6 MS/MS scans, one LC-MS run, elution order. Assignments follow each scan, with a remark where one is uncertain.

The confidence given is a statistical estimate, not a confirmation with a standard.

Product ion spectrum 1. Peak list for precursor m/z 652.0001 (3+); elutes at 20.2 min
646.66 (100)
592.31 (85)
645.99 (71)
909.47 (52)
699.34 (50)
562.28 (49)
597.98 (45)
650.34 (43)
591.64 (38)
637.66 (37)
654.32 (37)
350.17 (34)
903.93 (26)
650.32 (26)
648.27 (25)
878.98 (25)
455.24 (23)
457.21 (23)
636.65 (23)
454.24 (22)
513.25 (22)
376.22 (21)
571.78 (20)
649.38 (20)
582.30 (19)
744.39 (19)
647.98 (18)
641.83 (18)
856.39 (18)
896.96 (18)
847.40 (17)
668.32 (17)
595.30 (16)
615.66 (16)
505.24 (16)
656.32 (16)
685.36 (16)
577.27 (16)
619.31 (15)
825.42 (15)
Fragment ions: 376.22 (y4), 562.28 (y6), 699.34 (y7), 350.17 (y7++), 909.47 (y9), 455.24 (y9++), 656.32 (b5), 457.21 (b8-H2O++), 619.31 (b11-NH3++), 645.99 (p-NH3+++)
Candidates, best first: {"KFNEHTSSLPIHGEASAK isolated at M+1": "highly likely, 90%"}
Modified residues: none
Measured neutral mass: 1952.978 Da (M+1 peak)

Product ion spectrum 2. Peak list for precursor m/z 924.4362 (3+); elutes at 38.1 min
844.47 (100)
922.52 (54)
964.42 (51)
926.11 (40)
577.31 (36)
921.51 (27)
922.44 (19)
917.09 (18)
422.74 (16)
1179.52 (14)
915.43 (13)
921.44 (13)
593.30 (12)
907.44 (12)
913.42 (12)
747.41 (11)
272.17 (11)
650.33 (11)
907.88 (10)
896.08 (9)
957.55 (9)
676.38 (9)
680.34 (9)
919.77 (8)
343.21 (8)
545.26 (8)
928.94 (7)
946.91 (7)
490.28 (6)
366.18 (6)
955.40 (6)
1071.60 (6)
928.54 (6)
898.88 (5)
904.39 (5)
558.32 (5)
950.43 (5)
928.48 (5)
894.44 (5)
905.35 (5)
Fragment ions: 272.17 (y2), 343.21 (y3), 490.28 (y4), 577.31 (y5), 676.38 (y6), 747.41 (y7), 844.47 (y8), 422.74 (y8++), 957.55 (y9), 1071.60 (y10), 593.30 (b6), 680.34 (b7), 907.88 (b19++), 964.42 (b20++), 915.43 (y18-NH3++), 907.44 (b10-H2O), 898.88 (b19-H2O++), 955.40 (b20-H2O++)
Candidates, best first: {"HAPSSISSTGSNSSN[+0.9840]GNNNLPAVSFAPR": "about even, 55%", "HAPSSISSTGSN[+0.9840]SSNGNNNLPAVSFAPR": "less likely, 10%", "HAPSSISSTGSNSSNGN[+0.9840]NNLPAVSFAPR": "less likely, 10%", "HAPSSISSTGSNSSNGNN[+0.9840]NLPAVSFAPR": "less likely, 10%"}
The site of the modification is ambiguous.
Measured neutral mass: 2770.287 Da

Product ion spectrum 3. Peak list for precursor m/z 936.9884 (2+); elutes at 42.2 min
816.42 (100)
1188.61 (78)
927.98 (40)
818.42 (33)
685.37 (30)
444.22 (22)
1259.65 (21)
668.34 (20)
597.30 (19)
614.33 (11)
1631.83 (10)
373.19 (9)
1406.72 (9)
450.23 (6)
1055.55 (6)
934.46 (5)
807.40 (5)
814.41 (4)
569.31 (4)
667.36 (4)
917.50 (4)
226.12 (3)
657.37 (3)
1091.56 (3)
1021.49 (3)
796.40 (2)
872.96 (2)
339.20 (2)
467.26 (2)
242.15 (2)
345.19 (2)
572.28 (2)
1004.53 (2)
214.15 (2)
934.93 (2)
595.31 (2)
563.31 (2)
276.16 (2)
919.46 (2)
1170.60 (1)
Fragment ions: 276.16 (y2), 563.31 (y5), 818.42 (y8), 917.50 (y9), 1004.53 (y10), 1091.56 (y11), 1188.61 (y12), 1259.65 (y13), 1406.72 (y14), 1631.83 (y16), 816.42 (y16++), 872.96 (y17++), 242.15 (b2), 339.20 (b3), 467.26 (b4), 614.33 (b5), 685.37 (b6), 1055.55 (b10), 1170.60 (y12-H2O), 450.23 (b4-NH3), 597.30 (b5-NH3), 667.36 (b6-H2O), 668.34 (b6-NH3), 214.15 (a2), 657.37 (a6), 927.98 (p-H2O++), 226.12 (internal PQ), 373.19 (internal PQF), 444.22 (internal PQFA)
Candidates, best first: {"QLPQFAPSSVPASSTVEK": "almost certain, 99%"}
Modified residues: none
Error: -0.3 ppm
Measured neutral mass: 1871.962 Da

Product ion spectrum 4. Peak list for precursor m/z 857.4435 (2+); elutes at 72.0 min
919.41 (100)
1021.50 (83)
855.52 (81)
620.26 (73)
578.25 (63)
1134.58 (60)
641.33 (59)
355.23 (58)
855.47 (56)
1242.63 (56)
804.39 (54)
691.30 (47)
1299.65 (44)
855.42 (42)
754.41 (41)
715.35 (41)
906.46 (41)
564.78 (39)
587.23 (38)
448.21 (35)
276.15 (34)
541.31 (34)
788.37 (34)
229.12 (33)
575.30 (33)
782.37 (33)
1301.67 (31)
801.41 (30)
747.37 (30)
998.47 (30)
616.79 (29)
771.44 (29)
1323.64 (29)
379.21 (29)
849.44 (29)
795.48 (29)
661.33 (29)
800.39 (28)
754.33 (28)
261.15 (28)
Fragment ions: 448.21 (y4), 620.26 (y6), 691.30 (y7), 804.39 (y8), 919.41 (y9), 1242.63 (y12), 1299.65 (y13), 795.48 (b8), 564.78 (y11-NH3++), 641.33 (y13-H2O++)
Candidates, best first: {"LGLMGPLIDLAGN[+0.9840]GTDR": "highly likely, 90%"}
Modified residues: deamidation on N13
Error: -2.5 ppm
Measured neutral mass: 1712.872 Da

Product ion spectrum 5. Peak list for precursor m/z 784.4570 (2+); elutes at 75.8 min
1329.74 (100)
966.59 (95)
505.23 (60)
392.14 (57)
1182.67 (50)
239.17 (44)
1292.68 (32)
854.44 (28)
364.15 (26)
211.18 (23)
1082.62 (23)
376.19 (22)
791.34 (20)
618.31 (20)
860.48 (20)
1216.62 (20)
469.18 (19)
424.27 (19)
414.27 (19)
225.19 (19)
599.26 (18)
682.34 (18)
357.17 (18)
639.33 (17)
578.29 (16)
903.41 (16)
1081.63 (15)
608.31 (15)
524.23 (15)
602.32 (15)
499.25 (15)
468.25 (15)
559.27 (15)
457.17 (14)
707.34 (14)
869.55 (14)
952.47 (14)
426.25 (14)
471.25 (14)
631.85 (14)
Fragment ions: 414.27 (y4), 869.55 (y8), 966.59 (y9), 1081.63 (y10), 1182.67 (y11), 1329.74 (y12), 239.17 (b2), 602.32 (b5), 211.18 (a2), 364.15 (internal FTD)
Candidates, best first: {"[+26.0157]-LVFTDPIQTLAPVK": "less likely, 35%"}
Measured neutral mass: 1566.899 Da

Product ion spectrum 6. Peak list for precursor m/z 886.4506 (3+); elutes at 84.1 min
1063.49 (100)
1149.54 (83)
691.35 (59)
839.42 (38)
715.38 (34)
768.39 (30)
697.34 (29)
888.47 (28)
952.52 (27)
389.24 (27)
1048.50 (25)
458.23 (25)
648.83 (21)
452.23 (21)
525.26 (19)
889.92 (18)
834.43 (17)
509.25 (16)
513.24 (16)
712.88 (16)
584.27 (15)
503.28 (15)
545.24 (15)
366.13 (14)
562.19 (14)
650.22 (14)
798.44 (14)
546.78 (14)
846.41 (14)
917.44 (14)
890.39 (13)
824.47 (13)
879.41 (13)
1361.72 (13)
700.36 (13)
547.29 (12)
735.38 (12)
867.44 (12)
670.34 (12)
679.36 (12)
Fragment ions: 389.24 (y3), 503.28 (y4), 691.35 (y6), 1048.50 (y9), 1149.54 (y10), 1361.72 (y12), 584.27 (b5), 697.34 (b6), 768.39 (b7), 839.42 (b8), 952.52 (b9), 458.23 (y8-H2O++)
Candidates, best first: {"[+42.0106]-ANLQDLAALTGGEVITDELGMNLEK": "less likely, 35%"}
Measured neutral mass: 2656.330 Da

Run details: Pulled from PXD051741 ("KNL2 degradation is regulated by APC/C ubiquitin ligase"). Sample origin: Arabidopsis thaliana. The sample: extract: IgG bead affinity purification, in-gel tryptic digest. The peptides come from proteins digested with trypsin. Run on maXis.